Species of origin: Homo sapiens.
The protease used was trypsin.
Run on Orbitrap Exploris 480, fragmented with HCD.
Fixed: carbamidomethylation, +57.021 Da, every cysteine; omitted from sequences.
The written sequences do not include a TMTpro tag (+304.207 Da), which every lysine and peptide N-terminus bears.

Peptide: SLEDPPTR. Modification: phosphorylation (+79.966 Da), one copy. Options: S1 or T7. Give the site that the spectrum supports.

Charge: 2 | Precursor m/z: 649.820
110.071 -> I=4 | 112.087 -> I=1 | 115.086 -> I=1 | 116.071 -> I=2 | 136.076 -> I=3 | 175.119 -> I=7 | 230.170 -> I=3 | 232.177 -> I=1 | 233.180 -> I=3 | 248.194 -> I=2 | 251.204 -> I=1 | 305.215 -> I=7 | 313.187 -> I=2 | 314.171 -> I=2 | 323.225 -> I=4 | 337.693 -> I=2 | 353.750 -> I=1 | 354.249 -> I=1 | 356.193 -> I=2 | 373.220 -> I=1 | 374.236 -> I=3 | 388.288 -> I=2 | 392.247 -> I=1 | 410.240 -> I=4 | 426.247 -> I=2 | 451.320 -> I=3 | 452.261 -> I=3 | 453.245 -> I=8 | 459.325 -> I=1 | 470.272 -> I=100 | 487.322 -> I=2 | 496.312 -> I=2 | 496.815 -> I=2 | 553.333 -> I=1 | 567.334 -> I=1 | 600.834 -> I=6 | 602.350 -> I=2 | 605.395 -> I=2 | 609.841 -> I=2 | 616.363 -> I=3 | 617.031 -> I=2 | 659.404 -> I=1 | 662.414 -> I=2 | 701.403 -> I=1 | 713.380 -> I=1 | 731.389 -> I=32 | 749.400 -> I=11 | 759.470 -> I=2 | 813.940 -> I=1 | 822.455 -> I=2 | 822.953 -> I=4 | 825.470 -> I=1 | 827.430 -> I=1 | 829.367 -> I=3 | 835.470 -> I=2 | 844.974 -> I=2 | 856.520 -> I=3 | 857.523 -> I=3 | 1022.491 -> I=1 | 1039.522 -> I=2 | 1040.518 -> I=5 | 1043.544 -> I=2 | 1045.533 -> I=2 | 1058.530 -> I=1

A modification at S1 accounts for y(3) at 373.220, y(4) at 470.272 and b(4) at 829.367, whereas one at T7 does not. S1 bears the modification, and the peptide is S(+79.97)LEDPPTR.

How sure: 99%
Fragment ions: 470.27 [y(4)], 731.39 [b(4)-H3PO4], 453.25 [y(4)-NH3], 305.22 [whole tag], 175.12 [y(1)], 600.83 [precursor-H3PO4^2], 829.37 [b(4)], 452.26 [y(4)-H2O], 616.36 [b(3)-H3PO4], 356.19 [y(3)-NH3], 487.32 [b(2)-H3PO4], 112.09 [immonium R-NH3], 373.22 [y(3)], 827.43 [y(7)]